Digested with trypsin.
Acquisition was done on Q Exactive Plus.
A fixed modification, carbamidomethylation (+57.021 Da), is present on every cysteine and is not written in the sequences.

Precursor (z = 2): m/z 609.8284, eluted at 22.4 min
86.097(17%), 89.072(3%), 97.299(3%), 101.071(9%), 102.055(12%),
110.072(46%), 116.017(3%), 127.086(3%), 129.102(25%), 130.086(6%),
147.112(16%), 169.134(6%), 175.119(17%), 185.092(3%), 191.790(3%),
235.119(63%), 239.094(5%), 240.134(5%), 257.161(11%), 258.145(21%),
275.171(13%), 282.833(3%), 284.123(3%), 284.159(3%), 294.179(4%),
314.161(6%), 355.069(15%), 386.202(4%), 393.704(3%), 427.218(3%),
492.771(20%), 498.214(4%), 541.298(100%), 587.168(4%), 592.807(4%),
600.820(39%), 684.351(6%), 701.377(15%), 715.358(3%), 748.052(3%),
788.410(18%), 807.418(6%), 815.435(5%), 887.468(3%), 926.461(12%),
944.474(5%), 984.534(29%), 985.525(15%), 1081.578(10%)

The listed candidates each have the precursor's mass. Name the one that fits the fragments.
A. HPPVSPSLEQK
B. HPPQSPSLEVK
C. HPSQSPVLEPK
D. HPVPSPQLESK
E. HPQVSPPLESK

A
Tally of matched b and y ions: 12 for A, 7 for B, 6 for C, 9 for D and 7 for E.

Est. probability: 99%
Interpreted peaks:
86.10  L/I immonium
101.07  Q immonium
102.06  E immonium
110.07  H immonium
129.10  y1-H2O+
130.09  y1-NH3+
147.11  y1+
185.09  SP internal
235.12  b2+
257.16  y2-H2O+
258.15  y2-NH3+
275.17  y2+
284.16  PVS internal
294.18  PPV internal
314.16  b3-H2O+
386.20  y3-H2O+
427.22  PSLE internal
492.77  y9++
541.30  y10++
600.82  precursor-H2O++
684.35  b7-H2O+
701.38  y6+
788.41  y7+
815.44  b8+
887.47  y8+
926.46  b9-H2O+
944.47  b9+
984.53  y9+
1081.58  y10+